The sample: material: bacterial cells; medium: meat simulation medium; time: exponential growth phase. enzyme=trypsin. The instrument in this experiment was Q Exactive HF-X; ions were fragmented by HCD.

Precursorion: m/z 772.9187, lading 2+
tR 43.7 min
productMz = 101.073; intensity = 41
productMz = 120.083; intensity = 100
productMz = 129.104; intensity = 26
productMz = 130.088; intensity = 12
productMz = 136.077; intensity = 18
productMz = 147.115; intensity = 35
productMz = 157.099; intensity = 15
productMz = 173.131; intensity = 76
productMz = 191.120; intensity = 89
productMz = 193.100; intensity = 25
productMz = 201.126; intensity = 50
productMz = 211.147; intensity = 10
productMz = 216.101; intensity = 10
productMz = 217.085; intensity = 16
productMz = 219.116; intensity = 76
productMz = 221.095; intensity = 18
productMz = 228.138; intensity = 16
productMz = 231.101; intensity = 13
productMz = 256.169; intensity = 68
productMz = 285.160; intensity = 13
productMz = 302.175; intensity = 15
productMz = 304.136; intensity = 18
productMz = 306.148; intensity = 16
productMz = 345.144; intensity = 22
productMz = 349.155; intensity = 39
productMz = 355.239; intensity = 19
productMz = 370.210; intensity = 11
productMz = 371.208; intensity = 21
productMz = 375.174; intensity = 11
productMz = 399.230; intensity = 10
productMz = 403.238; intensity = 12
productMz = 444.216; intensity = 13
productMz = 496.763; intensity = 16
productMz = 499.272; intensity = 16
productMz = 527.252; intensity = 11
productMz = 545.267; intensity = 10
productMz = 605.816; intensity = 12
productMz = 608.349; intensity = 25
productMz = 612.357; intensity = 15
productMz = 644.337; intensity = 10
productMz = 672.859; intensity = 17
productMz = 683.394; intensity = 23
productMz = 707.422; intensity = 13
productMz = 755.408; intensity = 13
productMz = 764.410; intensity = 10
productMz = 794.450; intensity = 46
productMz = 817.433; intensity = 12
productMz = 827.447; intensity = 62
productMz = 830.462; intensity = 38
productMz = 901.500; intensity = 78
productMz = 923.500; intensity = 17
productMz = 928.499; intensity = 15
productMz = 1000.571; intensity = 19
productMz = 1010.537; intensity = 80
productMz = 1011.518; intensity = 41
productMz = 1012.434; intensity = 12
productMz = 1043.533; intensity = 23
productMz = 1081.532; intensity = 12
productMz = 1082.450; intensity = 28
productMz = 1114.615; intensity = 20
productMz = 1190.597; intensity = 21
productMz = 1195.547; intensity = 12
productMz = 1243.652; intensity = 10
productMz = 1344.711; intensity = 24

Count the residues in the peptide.
14 amino acid residues.

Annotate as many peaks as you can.
147.115 y1, 371.208 y3, 499.272 y4, 612.357 y5, 683.394 y6, 830.462 y7, 901.500 y8, 1000.571 y9, 1114.615 y10, 1243.652 y11, 1344.711 y12, 672.859 y12^2+, 201.126 b2, 302.175 b3, 545.267 b5, 644.337 b6, 129.104 y1-H2O, 130.088 y1-NH3, 527.252 b5-H2O, 173.131 a2, 764.410 prec-NH3^2+, 285.160 internal NVA, 345.144 internal TEN, 403.238 internal AFAL, 444.216 internal VTEN, 101.073 imm Q, 120.083 imm F

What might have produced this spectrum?
TVTENVAFALQHSK
Confidence: confident, 99%
Further peaks fit a co-eluting peptide: GVVVFNTPGGNANAVK, 2+, precursor 772.43. Ions: 157.099 b2, 256.169 b3, 355.239 b4, 827.447 y9, 928.499 b10